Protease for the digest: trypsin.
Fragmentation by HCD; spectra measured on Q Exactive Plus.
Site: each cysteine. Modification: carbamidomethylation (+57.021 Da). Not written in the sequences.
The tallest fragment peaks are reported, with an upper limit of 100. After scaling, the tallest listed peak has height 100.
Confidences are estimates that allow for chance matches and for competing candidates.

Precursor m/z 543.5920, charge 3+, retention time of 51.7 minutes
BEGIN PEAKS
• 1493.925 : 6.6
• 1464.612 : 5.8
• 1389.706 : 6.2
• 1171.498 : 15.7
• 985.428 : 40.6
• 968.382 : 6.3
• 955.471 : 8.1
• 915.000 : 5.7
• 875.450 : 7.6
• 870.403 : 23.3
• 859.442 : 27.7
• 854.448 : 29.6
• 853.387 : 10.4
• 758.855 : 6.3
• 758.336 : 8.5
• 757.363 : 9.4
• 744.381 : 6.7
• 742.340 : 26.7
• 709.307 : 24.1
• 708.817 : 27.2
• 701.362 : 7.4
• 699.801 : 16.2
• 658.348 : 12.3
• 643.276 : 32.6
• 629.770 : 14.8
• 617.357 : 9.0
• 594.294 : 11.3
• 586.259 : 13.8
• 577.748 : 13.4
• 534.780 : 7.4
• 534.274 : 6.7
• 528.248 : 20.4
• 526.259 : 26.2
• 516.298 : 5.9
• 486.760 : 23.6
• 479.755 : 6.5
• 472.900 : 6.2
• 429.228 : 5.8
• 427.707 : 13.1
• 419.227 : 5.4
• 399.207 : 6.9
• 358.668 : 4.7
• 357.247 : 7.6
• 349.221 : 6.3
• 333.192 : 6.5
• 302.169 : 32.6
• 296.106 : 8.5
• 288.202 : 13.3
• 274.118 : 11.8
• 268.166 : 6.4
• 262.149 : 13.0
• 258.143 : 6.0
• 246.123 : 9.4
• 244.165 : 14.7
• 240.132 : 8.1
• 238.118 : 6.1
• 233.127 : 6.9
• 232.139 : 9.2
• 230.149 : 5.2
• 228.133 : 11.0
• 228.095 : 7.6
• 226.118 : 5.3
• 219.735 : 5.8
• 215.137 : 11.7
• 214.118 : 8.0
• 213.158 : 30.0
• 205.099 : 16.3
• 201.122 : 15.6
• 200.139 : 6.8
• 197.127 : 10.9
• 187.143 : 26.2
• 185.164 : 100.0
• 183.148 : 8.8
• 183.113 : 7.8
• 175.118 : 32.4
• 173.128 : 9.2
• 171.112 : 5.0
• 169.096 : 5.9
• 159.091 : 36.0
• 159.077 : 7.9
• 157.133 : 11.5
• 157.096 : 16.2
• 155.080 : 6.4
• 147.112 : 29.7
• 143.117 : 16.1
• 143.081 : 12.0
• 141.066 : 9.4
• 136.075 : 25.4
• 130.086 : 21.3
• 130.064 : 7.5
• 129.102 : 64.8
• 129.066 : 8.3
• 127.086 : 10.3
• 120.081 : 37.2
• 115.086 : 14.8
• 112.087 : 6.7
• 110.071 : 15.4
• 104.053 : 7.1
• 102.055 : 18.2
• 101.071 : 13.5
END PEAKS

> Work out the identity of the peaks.
101.071 (imm Q); 102.055 (imm E); 110.071 (imm H); 112.087 (imm R-NH3); 159.091 (imm W); 175.118 (y1); 185.164 (a2); 213.158 (b2); 240.132 (internal VGT-H2O); 258.143 (internal VGT); 262.149 (y2); 399.207 (y3); 528.248 (y4); 577.748 (y9-NH3^2); 586.259 (y9^2); 629.770 (y10^2); 643.276 (y5); 699.801 (y12-H2O^2); 742.340 (y6); 758.336 (y13^2); 853.387 (y7-NH3); 870.403 (y7); 985.428 (y8); 1171.498 (y9)

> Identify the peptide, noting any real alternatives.
IVGTSWDQVDEHSR, probability 99%

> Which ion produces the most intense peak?
Peak m/z 185.164 -> a2: the first 2 residues (IV), charge 1+, minus CO.

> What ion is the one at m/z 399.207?
The identity of the m/z 399.207 peak is y3: the last 3 residues (HSR), charge 1+.

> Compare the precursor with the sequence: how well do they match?
m/z (calc) = 543.5936; error = -3.0 ppm.